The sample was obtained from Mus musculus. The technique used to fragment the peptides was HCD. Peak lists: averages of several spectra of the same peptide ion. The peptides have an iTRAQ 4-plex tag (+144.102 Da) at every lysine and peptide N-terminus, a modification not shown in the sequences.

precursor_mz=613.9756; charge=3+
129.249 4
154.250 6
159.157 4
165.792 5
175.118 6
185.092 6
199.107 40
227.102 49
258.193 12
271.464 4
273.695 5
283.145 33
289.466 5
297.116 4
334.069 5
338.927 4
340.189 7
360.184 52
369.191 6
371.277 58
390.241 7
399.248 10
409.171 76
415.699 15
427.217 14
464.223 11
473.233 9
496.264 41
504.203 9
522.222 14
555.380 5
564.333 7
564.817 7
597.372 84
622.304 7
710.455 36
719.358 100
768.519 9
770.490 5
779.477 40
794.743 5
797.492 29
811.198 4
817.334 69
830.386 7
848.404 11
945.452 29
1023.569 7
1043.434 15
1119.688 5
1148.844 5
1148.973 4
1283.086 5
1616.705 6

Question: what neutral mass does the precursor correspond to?
Neutral mass: 1838.905 Da; formula: (m/z − 1.00728) × 3.

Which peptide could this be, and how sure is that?
LLPELSPEPGS[Phospho]PHSR (confidence 99%)

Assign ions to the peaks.
y1 at 175.118; y4 at 496.264; y7 at 817.334; y7++ at 409.171; y9 at 1043.434; y9++ at 522.222; b1 at 258.193; b2 at 371.277; b4 at 597.372; b5 at 710.455; b6 at 797.492; b8 at 1023.569; y5-H3PO4++ at 283.145; y6-H3PO4 at 622.304; y7-H3PO4 at 719.358; y7-H3PO4++ at 360.184; y8-H3PO4 at 848.404; y9-H3PO4 at 945.452; y9-H3PO4++ at 473.233; b6-H2O at 779.477; int(SP) at 185.092; int(PE-CO) at 199.107; int(PE) at 227.102; int(LPE) at 340.189; int(PELS) at 427.217

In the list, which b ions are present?
b1, b2, b4, b5, b6 and b8.

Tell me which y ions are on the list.
y1, y4, y7 and y9.

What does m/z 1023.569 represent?
Ion: b8. m/z: 1023.569. Corresponds to the first 8 residues (LLPELSPE), charge 1+.

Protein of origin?
Transmembrane channel-like protein 8 (Tmc8, Q7TN58), residues 653 to 667.